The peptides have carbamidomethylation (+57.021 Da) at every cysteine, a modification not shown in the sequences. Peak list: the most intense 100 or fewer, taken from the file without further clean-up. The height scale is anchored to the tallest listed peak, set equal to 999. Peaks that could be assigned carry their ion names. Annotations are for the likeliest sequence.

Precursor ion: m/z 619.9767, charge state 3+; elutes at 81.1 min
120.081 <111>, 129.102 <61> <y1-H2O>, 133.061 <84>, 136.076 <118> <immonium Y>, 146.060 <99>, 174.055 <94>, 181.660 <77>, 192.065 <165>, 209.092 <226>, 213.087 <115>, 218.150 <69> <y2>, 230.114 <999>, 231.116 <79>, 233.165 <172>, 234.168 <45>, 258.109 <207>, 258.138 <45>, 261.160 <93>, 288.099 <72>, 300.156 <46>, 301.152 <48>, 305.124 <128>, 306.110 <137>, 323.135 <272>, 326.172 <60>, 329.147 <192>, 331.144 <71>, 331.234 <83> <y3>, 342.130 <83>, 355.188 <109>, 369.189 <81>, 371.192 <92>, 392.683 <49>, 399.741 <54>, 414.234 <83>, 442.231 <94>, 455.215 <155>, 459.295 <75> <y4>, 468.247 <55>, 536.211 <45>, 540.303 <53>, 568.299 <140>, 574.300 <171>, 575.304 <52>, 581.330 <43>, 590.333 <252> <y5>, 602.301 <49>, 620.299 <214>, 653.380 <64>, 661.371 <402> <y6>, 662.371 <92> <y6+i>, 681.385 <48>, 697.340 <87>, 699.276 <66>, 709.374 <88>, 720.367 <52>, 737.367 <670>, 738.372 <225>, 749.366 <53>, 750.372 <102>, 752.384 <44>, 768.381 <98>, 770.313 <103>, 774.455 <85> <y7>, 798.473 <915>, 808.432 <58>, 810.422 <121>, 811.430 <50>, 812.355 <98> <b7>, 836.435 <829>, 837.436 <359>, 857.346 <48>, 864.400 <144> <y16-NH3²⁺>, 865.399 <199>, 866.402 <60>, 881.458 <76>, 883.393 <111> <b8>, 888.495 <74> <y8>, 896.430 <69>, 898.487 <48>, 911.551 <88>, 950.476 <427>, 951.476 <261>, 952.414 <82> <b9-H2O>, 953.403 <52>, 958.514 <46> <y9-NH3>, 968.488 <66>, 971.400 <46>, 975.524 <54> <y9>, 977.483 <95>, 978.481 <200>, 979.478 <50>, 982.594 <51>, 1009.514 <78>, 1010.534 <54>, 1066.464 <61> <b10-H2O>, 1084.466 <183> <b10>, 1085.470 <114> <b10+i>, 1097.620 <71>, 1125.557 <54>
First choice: IPEHGDYASNLAMQLAK
Probability correct: 99%
Not ruled out: -
PTMs: none
Chemical formula: C81H128N22O26S
Error: -0.4 ppm
Share of listed intensity explained: 16%
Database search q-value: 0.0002
Protein match: Arginine--tRNA ligase (argS, P9WFW5)
Protein's organism: Mycobacterium tuberculosis
Observed mass: 1856.908 Da

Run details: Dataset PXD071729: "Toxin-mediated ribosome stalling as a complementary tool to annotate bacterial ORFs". Sample: Mycobacterium tuberculosis H37Rv. Proteins were cut into peptides with trypsin. Measurements were performed with Orbitrap Eclipse as the instrument.